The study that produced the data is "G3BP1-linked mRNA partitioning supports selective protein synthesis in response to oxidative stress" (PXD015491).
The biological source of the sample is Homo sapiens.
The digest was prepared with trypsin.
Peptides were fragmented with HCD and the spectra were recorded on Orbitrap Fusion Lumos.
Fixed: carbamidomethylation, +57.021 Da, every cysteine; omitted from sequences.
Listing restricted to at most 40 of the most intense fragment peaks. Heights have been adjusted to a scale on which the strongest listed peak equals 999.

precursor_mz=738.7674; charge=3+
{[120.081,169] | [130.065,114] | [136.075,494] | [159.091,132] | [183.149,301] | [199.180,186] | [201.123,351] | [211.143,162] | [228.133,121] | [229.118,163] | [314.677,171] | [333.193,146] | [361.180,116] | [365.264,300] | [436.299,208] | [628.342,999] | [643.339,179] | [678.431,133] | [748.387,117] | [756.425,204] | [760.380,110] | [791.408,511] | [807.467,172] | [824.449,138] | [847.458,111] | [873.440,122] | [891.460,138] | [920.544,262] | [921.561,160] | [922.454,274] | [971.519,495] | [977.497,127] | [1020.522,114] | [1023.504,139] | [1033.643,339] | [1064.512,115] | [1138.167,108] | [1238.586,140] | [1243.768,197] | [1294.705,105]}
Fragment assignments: {"y3": 365.264, "y4": 436.299, "y6": 678.431, "y7": 807.467, "y8": 920.544, "y9": 1033.643, "y11": 1243.768, "b5": 643.339, "b6": 756.425, "b8": 971.519, "Imm-F": 120.081}
Peptide call: SR(+10.01)EIFLSQPILLELEAPLK(+8.01), probability 99%
Formula: C90[13C]12H170N18[15N]6O29
Intensity explained: 31%
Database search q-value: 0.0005
Order taken from the database: S1-F5, S7-Q8, P9-I10, L14-E15, P17-K19